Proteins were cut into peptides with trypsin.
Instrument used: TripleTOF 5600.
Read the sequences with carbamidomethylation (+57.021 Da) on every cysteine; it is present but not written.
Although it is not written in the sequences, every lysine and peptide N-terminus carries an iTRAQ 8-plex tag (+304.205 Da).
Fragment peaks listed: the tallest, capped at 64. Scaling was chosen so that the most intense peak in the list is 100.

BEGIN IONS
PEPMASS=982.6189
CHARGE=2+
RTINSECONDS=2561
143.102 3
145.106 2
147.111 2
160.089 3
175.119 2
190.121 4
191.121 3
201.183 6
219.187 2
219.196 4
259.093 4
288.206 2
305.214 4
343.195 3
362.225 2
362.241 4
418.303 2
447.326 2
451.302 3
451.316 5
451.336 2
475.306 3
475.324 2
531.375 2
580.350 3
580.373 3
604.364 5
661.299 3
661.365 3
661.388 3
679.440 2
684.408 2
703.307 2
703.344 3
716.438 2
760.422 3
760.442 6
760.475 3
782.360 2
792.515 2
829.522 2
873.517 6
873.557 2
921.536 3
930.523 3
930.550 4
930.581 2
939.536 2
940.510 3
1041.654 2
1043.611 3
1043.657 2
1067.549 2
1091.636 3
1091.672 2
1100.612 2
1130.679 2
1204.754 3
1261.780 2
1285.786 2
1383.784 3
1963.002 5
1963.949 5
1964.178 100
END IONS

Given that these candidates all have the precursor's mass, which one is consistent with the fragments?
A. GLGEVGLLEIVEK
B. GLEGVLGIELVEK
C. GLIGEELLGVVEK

Answer B: GLEGVLGIELVEK.

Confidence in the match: very high
Matched peaks: cleaved tag at 305.214, b1 at 362.241, a2 at 447.326, y1 at 451.316, b2 at 475.324, y2 at 580.350, b3 at 604.364, b4 at 661.388, y3 at 679.440, b5 at 760.442, y4 at 792.515, b6 at 873.557, b7 at 930.550, b8 at 1043.657, y7 at 1091.672, y8 at 1204.754, b10 at 1285.786